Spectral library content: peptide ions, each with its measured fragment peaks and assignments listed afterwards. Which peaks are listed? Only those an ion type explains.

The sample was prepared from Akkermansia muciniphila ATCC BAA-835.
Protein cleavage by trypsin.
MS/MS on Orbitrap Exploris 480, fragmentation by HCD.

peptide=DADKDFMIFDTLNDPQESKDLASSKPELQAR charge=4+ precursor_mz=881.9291
120.081 228 imm F
159.077 66 a2
175.118 54 y1
216.135 63 int(SK)
226.118 90 int(PQ)
244.130 53 int(DK)
263.102 134 int(DF)
346.138 80 int(FDT-H2O)
357.202 120 y6++
364.151 73 int(FDT)
444.205 53 int(DTLN)
487.300 74 y4
545.220 108 b5
628.666 375 y17+++
650.279 118 b11++
667.012 58 y18+++
692.286 141 b6
705.023 78 y19+++
713.394 740 y6
765.418 97 y14++
776.398 56 y21+++
823.329 331 b7
829.935 85 y15++
830.439 109 y15++ M+1
863.765 80 y23+++
877.677 141 precursor-NH3++++
877.923 142 precursor-NH3++++ M+1
893.980 52 y16++
928.513 67 y8
933.482 64 y17-H2O++
936.413 466 b8
942.496 999 y17++
991.496 65 y18-NH3++
1000.008 185 y18++
1015.550 129 y9
1048.521 176 y19-NH3++
1057.037 396 y19++
1083.478 106 b9
1086.598 91 y10
1113.582 137 y20++
1164.079 85 y21++
1198.508 113 b10
1221.614 102 y22++
1281.554 87 b11-H2O
1299.562 97 b11
P(correct): 99%

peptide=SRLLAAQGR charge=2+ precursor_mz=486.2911
101.071 73 imm Q
112.087 153 imm R-NH3
158.092 219 y1-NH3
175.119 999 y1
215.114 120 y2-NH3
227.114 534 b2-NH3
232.141 73 y2
244.141 157 b2
340.196 248 b3-NH3
343.173 61 y3-NH3
357.222 69 b3
431.238 202 y4
434.264 103 y8-NH3++
470.306 118 b4
477.779 178 precursor-NH3++
502.274 500 y5
541.346 183 b5
584.389 61 a6
612.381 275 b6
615.359 480 y6
712.449 65 a7
728.441 726 y7
740.443 244 b7
769.466 107 a8
797.465 210 b8
P(correct): 99%